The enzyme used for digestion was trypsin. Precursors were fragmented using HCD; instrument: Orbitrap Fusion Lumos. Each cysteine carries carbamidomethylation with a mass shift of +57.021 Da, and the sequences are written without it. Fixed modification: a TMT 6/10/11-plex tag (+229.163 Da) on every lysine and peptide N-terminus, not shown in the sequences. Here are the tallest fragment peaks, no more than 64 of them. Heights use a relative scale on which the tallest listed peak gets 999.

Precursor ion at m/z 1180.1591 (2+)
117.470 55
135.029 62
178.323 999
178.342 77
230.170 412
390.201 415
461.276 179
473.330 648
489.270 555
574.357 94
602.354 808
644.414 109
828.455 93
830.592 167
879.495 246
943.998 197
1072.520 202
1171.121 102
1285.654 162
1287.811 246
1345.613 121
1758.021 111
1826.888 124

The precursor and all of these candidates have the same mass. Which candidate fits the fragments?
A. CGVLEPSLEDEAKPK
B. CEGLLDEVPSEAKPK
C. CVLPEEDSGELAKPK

CVLPEEDSGELAKPK, choice C. How many b and y ions does each candidate match? 4 for A, 4 for B and 12 for C.

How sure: 0.99
Explained peaks: tag ion 230.170, b1 390.201, a2 461.276, y2 473.330, b2 489.270, a3 574.357, b3 602.354, y8(2+) 644.414, b5 828.455, y3 830.592, y12(2+) 879.495, b13(2+) 943.998, b7 1072.520, y8 1287.811, b10 1345.613